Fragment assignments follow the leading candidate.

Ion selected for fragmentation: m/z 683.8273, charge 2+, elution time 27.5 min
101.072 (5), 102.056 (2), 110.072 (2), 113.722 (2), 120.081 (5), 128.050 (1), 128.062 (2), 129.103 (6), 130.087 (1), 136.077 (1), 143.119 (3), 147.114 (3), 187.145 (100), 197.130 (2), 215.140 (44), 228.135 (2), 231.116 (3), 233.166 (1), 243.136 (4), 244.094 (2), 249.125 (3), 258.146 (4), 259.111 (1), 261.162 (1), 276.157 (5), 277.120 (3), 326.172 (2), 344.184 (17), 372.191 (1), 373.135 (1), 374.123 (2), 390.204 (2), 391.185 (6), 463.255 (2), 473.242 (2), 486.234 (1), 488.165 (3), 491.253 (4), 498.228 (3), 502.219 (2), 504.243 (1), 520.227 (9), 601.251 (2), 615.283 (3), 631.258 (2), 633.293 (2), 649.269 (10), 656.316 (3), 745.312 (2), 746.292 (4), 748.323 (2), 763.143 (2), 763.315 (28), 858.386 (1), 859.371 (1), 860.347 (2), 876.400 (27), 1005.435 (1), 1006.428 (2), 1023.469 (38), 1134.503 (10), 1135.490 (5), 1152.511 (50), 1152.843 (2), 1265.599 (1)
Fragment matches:
y1 +K	147.11
y2 +E	276.16
y3 +D	391.19
y4 +E	520.23
y5 +E	649.27
y6 +N	763.32
y7 +L	876.40
y8 +F	1023.47
y9 +E	1152.51
y10 +L	1265.60
b2 +TL	215.14
b3 +E	344.18
b4 +F	491.25
y1-H2O	129.10
y1-NH3	130.09
y2-H2O	258.15
y4-H2O	502.22
y5-H2O	631.26
y6-NH3	746.29
y7-H2O	858.39
y7-NH3	859.37
y9-H2O	1134.50
y9-NH3	1135.49
b2-H2O	197.13
b3-H2O	326.17
b4-H2O	473.24
a2	187.15
a4	463.26
int(LN)	228.14
int(FL-CO)	233.17
int(LE)	243.14
int(NE)	244.09
int(EF-CO)	249.13
int(EF-H2O)	259.11
int(FL)	261.16
int(EF)	277.12
int(LEF-H2O)	372.19
int(NEE)	373.14
int(EED)	374.12
int(LEF)	390.20
int(NEED)	488.17
imm E	102.06
imm F	120.08
Call: TLEFLNEEDEK - very strong, 99%
Share of listed intensity explained: 90% | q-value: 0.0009 | Peptide ends: one end was not made by the enzyme | Order not fixed by the main ion series: none

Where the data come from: The sample under study is from Desulfofundulus sp. TPOSR. Experimental condition: strain: TPOSR (DSM 110707); genome: GCF_011393055.1; material: cells; treatment: methanol (20 mM) as electron donor; time: mid-exponential phase. enzyme=trypsin. MS/MS on Orbitrap Exploris 480, fragmentation by HCD.